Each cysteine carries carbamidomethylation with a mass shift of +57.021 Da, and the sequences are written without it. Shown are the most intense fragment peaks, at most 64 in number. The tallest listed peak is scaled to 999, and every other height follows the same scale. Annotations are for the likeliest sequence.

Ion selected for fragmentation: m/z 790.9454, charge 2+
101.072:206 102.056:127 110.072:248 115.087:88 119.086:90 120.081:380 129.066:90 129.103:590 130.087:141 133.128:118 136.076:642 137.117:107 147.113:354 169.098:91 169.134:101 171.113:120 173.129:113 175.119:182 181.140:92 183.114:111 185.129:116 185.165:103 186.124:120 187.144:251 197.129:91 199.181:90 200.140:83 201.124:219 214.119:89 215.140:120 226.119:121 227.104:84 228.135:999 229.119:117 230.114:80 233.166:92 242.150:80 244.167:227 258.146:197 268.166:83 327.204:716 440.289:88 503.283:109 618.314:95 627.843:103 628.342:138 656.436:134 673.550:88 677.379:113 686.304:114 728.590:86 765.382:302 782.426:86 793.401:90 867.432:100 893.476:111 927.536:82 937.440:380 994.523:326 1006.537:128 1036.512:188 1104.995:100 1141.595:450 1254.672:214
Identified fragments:
y1: 147.113
y4: 503.283
y5: 618.314
y6: 765.382
y7: 893.476
y8: 994.523
y9: 1141.595
y10: 1254.672
y10++: 627.843
y11++: 677.379
b2: 228.135
b3: 327.204
b4: 440.289
y1-H2O: 129.103
y1-NH3: 130.087
y2-NH3: 258.146
a2: 200.140
precursor-NH3++: 782.426
int(NV-CO): 186.124
int(EV-CO): 201.124
int(NV): 214.119
int(EV): 229.119
Imm-Q: 101.072
Imm-E: 102.056
Imm-F: 120.081
y10++ iso1: 628.342
ID: LNVIFTKFDEVQK [99%]
Mods: none | Theoretical neutral mass: 1579.8610 Da | Explained intensity: 55% | Residues whose order the peaks leave open: L1-N2, E10-Q12

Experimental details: The sample material stems from Homo sapiens. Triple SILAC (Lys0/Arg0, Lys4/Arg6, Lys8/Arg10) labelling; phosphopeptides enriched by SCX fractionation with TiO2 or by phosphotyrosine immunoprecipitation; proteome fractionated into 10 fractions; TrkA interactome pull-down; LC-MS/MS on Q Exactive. The sample: strain: SH-SY5Y; material: cells; genotype: tetracycline-inducible TrkA expression, induced; treatment: NGF, unstimulated control (SILAC mix); method: Q Exactive, triple SILAC labelling; extract: TrkA interactome pull-down; silac time points: 0, 5, 10 min. The proteins underwent trypsin digestion. Fragmentation: HCD.